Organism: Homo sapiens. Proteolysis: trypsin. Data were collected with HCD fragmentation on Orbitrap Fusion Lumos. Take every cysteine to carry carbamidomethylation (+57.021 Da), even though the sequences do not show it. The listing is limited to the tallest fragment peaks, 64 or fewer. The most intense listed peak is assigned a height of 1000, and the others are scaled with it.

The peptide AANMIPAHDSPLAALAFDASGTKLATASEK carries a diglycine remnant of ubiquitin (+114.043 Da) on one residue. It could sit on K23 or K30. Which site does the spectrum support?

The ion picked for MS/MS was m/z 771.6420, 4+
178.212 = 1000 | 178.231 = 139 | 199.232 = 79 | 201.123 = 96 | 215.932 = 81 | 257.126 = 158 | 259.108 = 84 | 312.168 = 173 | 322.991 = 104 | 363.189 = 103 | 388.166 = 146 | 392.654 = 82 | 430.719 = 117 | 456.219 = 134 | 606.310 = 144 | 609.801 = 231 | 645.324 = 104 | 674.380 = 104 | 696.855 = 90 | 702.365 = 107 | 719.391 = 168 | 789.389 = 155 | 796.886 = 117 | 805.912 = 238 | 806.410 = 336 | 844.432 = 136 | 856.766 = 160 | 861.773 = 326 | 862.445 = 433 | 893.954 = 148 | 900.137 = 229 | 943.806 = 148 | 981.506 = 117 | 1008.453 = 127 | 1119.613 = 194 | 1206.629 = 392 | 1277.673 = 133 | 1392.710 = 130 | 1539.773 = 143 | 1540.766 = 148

For y3 at 363.189, y6 at 606.310 and y7 at 719.391, K23 gives a match and placement on K30 gives none. Site assignment: K23 (AANMIPAHDSPLAALAFDASGTK(gg)LATASEK).

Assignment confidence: 99%
Explained peaks:
- 363.189: y3
- 606.310: y6
- 719.391: y7
- 1119.613: y10
- 1206.629: y11
- 1277.673: y12
- 1392.710: y13
- 696.855: y13(2+)
- 1539.773: y14
- 805.912: y15(2+)
- 862.445: y16(2+)
- 861.773: y25(3+)
- 257.126: b3
- 388.166: b4
- 806.410: b8
- 1008.453: b10
- 609.801: b12(2+)
- 645.324: b13(2+)
- 702.365: y7-17
- 796.886: y15-18(2+)
- 981.506: y19-17(2+)
- 1540.766: y14+i